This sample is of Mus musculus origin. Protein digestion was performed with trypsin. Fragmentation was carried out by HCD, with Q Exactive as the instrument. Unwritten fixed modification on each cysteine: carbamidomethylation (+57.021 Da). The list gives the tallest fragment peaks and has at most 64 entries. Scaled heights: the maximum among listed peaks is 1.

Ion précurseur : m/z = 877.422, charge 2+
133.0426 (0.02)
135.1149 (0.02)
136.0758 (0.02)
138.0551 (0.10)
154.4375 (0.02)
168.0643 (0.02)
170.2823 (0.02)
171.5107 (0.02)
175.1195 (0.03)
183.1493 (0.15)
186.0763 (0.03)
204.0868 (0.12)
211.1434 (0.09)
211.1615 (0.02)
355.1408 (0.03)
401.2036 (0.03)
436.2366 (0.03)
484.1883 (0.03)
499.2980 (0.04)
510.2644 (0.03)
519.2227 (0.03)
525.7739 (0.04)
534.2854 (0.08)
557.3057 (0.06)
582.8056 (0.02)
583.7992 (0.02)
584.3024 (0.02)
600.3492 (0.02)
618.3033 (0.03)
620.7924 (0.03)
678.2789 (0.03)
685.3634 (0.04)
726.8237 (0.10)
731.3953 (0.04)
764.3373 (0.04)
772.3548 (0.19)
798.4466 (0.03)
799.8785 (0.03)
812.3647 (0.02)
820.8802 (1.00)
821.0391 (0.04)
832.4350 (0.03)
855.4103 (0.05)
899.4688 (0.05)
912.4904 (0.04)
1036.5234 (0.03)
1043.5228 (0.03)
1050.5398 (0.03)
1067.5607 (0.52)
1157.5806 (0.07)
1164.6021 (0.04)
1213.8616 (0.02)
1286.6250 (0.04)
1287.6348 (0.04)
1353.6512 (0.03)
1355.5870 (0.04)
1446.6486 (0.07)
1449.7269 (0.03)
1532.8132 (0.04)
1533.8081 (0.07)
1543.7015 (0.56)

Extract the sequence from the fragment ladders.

The precursor at m/z 877.422, charge 2+, has a neutral mass of 1752.829 Da.

In the y series, reading runs from the C-terminus and begins at water plus a proton (19.018):
y 401.2036: +382.1858 = a gap, not read here
y 557.3057: +156.1021 = R
y 685.3634: +128.0577 = Q
y 798.4466: +113.0832 = L/I
y 912.4904: +114.0438 = N
y 1043.5228: +131.0324 = M
y 1157.5806: +114.0578 = N
y 1286.6250: +129.0444 = E
y 1446.6486: +160.0236 = C(+57.02)
y 1543.7015: +97.0529 = P
The gap from the last y ion to the whole peptide (MH+) is 210.14, which corresponds to perhaps L/I + P (order unknown)

b ions, from the N-terminus, starting at a proton (1.007):
b2 211.1434: +210.1361 = perhaps L/I + P (order unknown)
b 1353.6512: +1142.5078 = a gap, not read here
Mass difference, last b ion to MH+ minus H2O: 382.17 = a gap, not read here

That gives [210.1361]PCENMNLQR[382.1858]; these steps do not settle the rest. L stands for leucine or isoleucine, which have the same mass.

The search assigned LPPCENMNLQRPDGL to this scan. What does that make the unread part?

- LP: calculated 210.137, observed 210.1361
- PDGL: calculated 382.185, observed 382.1858
Whole peptide: calculated 1752.829 Da, measured 1752.829.

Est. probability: 99%
Explained peaks: [(401.2036, "y4+"), (557.3057, "y5+"), (685.3634, "y6+"), (798.4466, "y7+"), (912.4904, "y8+"), (1043.5228, "y9+"), (1157.5806, "y10+"), (1286.6250, "y11+"), (1446.6486, "y12+"), (1543.7015, "y13+"), (772.3548, "y13++"), (820.8802, "y14++"), (211.1434, "b2+"), (1353.6512, "b11+"), (812.3647, "y14-NH3++"), (183.1493, "a2+"), (484.1883, "internal PPCE"), (133.0426, "immonium C(cam)"), (1287.6348, "y11+ 13C")]